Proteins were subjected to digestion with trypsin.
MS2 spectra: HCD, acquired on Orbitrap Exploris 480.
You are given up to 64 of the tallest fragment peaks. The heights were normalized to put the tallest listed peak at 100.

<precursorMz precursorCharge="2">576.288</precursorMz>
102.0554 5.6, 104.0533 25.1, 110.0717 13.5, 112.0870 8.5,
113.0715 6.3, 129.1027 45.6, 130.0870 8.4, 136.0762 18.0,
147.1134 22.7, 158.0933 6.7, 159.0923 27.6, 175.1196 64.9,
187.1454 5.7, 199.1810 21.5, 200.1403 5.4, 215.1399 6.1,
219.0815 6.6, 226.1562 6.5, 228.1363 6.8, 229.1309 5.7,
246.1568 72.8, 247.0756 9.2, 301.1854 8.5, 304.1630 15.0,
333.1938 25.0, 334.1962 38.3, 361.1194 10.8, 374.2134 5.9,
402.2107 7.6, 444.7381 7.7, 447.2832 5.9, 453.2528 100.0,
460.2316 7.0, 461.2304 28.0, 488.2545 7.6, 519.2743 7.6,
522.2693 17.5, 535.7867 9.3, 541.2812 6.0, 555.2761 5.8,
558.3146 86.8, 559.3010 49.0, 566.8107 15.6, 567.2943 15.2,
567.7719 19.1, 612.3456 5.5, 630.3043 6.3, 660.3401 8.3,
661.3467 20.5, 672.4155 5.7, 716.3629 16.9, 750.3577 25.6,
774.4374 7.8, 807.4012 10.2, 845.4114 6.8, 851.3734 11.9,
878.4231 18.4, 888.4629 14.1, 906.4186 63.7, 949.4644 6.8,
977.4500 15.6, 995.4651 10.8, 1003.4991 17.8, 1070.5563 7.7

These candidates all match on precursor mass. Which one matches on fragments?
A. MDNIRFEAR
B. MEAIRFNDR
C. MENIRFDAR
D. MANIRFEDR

Select A (MDNIRFEAR). Matched b and y ion counts: 9 for A, 2 for B, 4 for C and 2 for D.

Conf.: 99%
Peak labels: y1 175.1196, y2 246.1568, y4 522.2693, y7(2+) 453.2528, b2 247.0756, b3 361.1194, b5 630.3043, b7 906.4186, b8 977.4500, y1-NH3 158.0933, y2-NH3 229.1309, y5-NH3 661.3467, y7-NH3(2+) 444.7381, y8-NH3 1003.4991, a2 219.0815, a7 878.4231, a8 949.4644, precursor-NH3(2+) 567.7719, int NI-CO 200.1403, int NI 228.1363, imm. E 102.0554, imm. M 104.0533, imm. R-NH3 112.0870